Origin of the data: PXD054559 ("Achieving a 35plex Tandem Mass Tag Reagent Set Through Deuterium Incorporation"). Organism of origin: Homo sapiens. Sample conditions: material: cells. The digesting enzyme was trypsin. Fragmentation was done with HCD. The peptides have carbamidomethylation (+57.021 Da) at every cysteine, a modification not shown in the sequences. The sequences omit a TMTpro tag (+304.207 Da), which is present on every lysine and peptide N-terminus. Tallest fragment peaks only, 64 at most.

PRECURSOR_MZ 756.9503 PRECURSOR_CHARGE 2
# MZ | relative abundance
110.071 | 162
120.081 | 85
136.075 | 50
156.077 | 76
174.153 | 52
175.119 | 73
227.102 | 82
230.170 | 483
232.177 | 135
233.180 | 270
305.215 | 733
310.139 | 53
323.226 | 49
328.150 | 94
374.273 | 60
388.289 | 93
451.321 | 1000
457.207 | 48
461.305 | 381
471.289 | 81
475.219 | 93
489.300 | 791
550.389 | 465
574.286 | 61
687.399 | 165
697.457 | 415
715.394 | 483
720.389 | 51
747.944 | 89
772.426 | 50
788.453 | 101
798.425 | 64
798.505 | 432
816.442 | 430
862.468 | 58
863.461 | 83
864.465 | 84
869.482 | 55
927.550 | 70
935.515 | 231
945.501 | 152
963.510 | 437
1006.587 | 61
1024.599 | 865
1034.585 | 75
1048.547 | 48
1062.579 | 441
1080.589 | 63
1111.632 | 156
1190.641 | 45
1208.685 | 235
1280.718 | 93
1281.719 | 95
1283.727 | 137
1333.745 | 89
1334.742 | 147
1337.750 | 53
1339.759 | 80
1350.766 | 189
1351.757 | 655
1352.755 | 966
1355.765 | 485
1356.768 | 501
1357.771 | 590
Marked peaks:
451.321  y1
550.389  y2
697.457  y3
798.505  y4
927.550  y5
1024.599  y6
1111.632  y7
489.300  b2
715.394  b4
816.442  b5
963.510  b6
1062.579  b7
1006.587  y6-H2O
471.289  b2-H2O
798.425  b5-H2O
945.501  b6-H2O
374.273  a1
461.305  a2
687.399  a4
935.515  a6
1034.585  a7
747.944  p-H2O(2+)
227.102  internal PE
310.139  internal PET-H2O
328.150  internal PET
475.219  internal PETF
574.286  internal PETFV
120.081  imm F
305.215  tag ion
Putative peptide: PSPETFVK - 0.99
PTMs: only the fixed ones
Calculated mass: 1511.8845 Da
Backbone bonds with an ion: 7 of 7
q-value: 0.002
Protein match: Very-long-chain 3-oxoacyl-CoA reductase (HSD17B12, Q53GQ0)
Organism: Homo sapiens
Measured neutral mass: 1511.886 Da
Stretches of unproven order: none